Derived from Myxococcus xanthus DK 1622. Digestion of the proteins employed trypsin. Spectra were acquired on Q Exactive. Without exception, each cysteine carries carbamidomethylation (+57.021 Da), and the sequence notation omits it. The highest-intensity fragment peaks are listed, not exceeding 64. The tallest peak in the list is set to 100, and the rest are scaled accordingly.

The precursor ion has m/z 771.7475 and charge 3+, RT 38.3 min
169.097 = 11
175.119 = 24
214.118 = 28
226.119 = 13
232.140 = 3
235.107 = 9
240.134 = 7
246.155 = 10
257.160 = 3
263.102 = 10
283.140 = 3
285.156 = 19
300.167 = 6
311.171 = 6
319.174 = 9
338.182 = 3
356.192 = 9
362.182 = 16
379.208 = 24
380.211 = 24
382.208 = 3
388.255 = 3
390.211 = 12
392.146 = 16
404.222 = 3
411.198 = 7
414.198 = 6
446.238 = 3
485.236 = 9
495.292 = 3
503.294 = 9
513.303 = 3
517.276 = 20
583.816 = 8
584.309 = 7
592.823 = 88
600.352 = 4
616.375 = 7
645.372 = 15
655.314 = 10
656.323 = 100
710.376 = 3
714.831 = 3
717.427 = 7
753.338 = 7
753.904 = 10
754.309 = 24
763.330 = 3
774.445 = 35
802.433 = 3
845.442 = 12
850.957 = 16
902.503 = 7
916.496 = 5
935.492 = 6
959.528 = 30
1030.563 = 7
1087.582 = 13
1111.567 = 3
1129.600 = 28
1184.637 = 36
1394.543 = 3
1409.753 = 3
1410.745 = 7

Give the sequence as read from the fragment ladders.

Neutral precursor mass: 2312.221 Da, from m/z 771.7475 at charge 3+.

y series, read from the C-terminus, beginning at water plus a proton (19.018):
y1 175.119: +156.101 = R
y2 232.140: +57.021 = G
y3 319.174: +87.034 = S
y4 390.211: +71.037 = A
y5 503.294: +113.083 = L/I
y6 616.375: +113.081 = L/I
y7 717.427: +101.052 = T
y8 774.445: +57.018 = G
y9 902.503: +128.058 = Q
y10 959.528: +57.025 = G
y11 1030.563: +71.035 = A
y12 1087.582: +57.019 = G
y13 1184.637: +97.055 = P
y? 1409.753: +225.116 = a gap (could be P + Q, in either order)
Delta mass, final y ion to intact peptide (MH+): 903.47 = an open gap

b series, read from the N-terminus, starting from a proton (1.007):
b? 214.118: +213.111 = a gap (could be G + R, or N + V, in either order)
b? 285.156: +71.038 = A
b? 356.192: +71.036 = A
b? 485.236: +129.044 = E
b? 710.376: +225.140 = a gap (could be K + P, in either order)
b? 1129.600: +419.224 = an open gap

Joining the ladders at b 710.376 and y 1409.753: 194.11 = maybe P + P

What the steps support is [213.111]AAE[225.140][194.11][225.116]PGAGQGTLLASGR; they leave the rest open. Read L as L or I.

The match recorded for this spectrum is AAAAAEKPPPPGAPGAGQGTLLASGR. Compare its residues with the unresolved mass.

213.111 Da is AAA, whose residues add up to 213.111.
225.140 Da is KP, whose residues add up to 225.148.
194.11 Da is PP, whose residues add up to 194.106.
225.116 Da is PGA, whose residues add up to 225.111.
The whole peptide comes to 2312.224 Da, against 2312.221 measured.

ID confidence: near certain
Fragment matches: 175.119 is y1 | 232.140 is y2 | 319.174 is y3 | 390.211 is y4 | 503.294 is y5 | 616.375 is y6 | 717.427 is y7 | 774.445 is y8 | 902.503 is y9 | 959.528 is y10 | 1030.563 is y11 | 1087.582 is y12 | 1184.637 is y13 | 592.823 is y13^2 | 1409.753 is y16 | 753.904 is y17^2 | 802.433 is y18^2 | 850.957 is y19^2 | 214.118 is b3 | 285.156 is b4 | 356.192 is b5 | 485.236 is b6 | 710.376 is b8 | 404.222 is b9^2 | 1129.600 is b13 | 583.816 is y13-H2O^2 | 584.309 is y13-NH3^2 | 338.182 is b5-H2O | 257.160 is a4 | 169.097 is internal AP | 226.119 is internal PGA | 283.140 is internal GAPG | 411.198 is internal PGAGQ | 446.238 is internal PPPPG | 517.276 is internal PPPPGA